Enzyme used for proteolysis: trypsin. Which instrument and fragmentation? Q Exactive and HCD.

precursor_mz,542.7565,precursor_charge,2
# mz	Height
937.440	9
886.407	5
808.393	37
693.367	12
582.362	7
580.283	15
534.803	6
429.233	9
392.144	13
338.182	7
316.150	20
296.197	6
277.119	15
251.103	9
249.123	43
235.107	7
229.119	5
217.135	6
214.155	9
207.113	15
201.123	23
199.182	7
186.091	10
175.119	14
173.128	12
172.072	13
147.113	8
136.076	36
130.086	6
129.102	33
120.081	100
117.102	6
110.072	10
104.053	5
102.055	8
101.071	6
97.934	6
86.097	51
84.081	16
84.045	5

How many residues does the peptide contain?
Residues: 8.

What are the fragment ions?
y1 at 175.119; y2 at 338.182; y4 at 580.283; y5 at 693.367; y6 at 808.393; y7 at 937.440; b2 at 277.119; b3 at 392.144; a2 at 249.123; internal DI-28 at 201.123; internal DI at 229.119; immonium E-18 at 84.045; immonium L/I at 86.097; immonium Q at 101.071; immonium E at 102.055; immonium F at 120.081; immonium Y at 136.076

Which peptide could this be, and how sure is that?
FEDINQYR (confidence 0.99)

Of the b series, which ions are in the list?
b2 and b3.